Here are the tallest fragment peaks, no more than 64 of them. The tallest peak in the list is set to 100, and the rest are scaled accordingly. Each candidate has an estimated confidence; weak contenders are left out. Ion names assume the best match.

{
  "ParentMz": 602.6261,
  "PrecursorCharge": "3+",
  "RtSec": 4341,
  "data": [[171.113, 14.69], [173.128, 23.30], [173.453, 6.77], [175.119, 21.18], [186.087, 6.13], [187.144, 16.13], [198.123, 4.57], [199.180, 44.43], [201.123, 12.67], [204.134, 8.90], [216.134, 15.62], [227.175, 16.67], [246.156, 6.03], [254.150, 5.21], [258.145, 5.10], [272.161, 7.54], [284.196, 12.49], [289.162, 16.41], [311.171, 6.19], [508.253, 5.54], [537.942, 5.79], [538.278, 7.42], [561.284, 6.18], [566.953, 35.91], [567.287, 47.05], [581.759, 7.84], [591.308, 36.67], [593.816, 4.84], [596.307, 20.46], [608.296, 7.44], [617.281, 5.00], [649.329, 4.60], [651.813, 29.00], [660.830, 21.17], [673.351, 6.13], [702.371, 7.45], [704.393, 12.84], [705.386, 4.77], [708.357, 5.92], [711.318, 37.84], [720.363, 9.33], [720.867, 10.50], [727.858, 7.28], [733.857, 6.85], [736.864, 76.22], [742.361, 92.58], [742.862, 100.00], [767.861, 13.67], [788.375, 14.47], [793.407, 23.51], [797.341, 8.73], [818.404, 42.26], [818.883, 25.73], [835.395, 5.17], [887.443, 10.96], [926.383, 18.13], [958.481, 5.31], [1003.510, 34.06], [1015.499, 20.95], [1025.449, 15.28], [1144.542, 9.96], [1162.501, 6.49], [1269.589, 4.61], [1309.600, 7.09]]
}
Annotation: 175.119 [y1 +R] | 289.162 [y2 +N] | 797.341 [y6] | 926.383 [y7 +E] | 1025.449 [y8 +V] | 1162.501 [y9 +H] | 581.759 [y9(2+)] | 617.281 [y10(2+) +A] | 711.318 [y12(2+) +ST] | 767.861 [y13(2+) +I] | 171.113 [b2 +GI] | 272.161 [b3 +T] | 254.150 [b3-H2O]
Sequence: GITISTAHVEYETN[+0.9840]NR - moderate, 80%; or GITISTAHVEYETNN[+0.9840]R - very low, 10%
Positional isomers that this scan does not fully resolve.
Protein match: Elongation factor Tu (tuf, A0ABV1DF22) | Precursor neutral mass: 1804.856 Da

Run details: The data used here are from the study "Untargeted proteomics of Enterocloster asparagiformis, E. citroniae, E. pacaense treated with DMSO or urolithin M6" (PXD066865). Cleavage enzyme: trypsin. MS instrument: Orbitrap Fusion.